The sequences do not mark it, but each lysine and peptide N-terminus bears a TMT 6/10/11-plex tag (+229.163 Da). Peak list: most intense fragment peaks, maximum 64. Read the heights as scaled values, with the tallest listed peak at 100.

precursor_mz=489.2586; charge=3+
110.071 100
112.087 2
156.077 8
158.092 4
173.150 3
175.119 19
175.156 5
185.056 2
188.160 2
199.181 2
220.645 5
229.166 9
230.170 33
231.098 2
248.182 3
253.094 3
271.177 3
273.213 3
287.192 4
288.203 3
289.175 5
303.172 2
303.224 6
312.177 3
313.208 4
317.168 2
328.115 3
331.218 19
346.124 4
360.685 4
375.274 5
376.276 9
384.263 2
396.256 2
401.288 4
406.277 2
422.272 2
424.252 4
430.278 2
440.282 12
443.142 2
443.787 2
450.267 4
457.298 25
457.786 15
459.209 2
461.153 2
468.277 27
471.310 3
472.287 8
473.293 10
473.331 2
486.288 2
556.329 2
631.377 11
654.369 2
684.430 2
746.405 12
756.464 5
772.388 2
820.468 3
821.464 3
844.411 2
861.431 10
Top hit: THHN(+0.98)DTELIR
Estimated confidence: high, 99%
Modified residues: deamidation on N4
Elemental formula: C59[13C]4H101N18[15N]O21
Mass error: +1.1 ppm
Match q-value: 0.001
Source protein: GMP synthase [glutamine-hydrolyzing] (GMPS, P49915)
Protein's organism: Homo sapiens
Order not shown by the fragments: T6-E7
Interpreted peaks:
175.119 y1
288.203 y2
401.288 y3
631.377 y5
746.405 y6
861.431 y7
331.218 b1
468.277 b2
303.172 b3²⁺
360.685 b4²⁺
158.092 y1-NH3
271.177 y2-NH3
384.263 y3-NH3
844.411 y7-NH3
450.267 b2-H2O
303.224 a1
440.282 a2
231.098 internal TE
253.094 internal HN(+0.98)
328.115 internal DTE-H2O
346.124 internal DTE
459.209 internal DTEL
461.153 internal N(+0.98)DTE
110.071 imm(H)
112.087 imm(R-NH3)
230.170 whole tag

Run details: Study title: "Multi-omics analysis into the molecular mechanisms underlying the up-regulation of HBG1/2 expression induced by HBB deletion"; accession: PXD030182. Taxonomy: Homo sapiens. The sample: strain: HUDEP2; material: cells; mixed conditions: wild type and HBB knockout. enzyme=trypsin. The fragmentation method was HCD, and the measurements were made on LTQ Orbitrap.